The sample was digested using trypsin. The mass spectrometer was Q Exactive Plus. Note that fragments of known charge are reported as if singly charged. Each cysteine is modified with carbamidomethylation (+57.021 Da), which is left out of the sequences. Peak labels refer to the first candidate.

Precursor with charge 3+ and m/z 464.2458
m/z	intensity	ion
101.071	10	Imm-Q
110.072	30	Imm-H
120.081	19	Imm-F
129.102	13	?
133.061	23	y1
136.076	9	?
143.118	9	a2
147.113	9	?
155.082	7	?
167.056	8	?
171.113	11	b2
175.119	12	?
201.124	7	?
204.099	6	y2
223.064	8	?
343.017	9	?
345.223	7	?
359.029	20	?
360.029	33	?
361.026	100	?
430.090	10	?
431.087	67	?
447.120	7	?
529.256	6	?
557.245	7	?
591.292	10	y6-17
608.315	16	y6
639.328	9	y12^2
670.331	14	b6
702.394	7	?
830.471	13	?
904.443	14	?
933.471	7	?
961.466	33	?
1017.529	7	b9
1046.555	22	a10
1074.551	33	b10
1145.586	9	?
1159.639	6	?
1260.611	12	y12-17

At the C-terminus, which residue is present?
It is asparagine (N).

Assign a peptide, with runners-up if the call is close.
#1 LGSQFHIPHGLAN (confidence 99%)

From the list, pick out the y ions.
y1, y2, y6 and y12.

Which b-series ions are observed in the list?
b2, b6, b9 and b10.

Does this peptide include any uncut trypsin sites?
No.